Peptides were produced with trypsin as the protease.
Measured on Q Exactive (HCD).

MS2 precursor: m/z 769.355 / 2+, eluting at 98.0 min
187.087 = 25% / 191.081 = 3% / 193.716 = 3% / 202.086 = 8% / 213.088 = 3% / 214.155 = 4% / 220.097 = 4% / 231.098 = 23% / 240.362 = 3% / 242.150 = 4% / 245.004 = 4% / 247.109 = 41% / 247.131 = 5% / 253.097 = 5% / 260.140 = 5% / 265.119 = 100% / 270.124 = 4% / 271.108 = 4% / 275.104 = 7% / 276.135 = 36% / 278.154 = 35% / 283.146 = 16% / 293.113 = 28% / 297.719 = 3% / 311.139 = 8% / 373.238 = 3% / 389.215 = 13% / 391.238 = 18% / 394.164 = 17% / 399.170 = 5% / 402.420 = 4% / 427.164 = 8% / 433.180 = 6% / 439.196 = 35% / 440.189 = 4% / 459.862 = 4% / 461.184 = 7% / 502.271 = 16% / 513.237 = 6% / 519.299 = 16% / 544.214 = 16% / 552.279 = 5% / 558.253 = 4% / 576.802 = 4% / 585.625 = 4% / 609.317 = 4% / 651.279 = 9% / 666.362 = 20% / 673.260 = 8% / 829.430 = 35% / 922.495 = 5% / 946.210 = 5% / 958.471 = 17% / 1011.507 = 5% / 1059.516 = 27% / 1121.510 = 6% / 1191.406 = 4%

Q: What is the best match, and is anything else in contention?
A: EYWTEYFQIMK (0.99)

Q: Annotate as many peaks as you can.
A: y_2 = 278.154, y_3 = 391.238, y_4 = 519.299, y_5 = 666.362, y_6 = 829.430, y_7 = 958.471, y_8 = 1059.516, b_2 = 293.113, y_4-NH3 = 502.271, b_2-H2O = 275.104, b_3-H2O = 461.184, a_2 = 265.119, int TE-H2O = 213.088, int QI-CO = 214.155, int TE = 231.098, int QI = 242.150, int FQ = 276.135, int YF-CO = 283.146, int YF = 311.139, int TEY = 394.164, int YFQ = 439.196, int YFQI = 552.279

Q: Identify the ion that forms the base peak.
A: m/z 265.119 corresponds to a_2, i.e. the first 2 residues (EY), charge 1+, minus CO.

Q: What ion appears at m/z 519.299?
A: The identity of the m/z 519.299 peak is y_4: the last 4 residues (QIMK), charge 1+.

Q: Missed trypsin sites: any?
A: None present.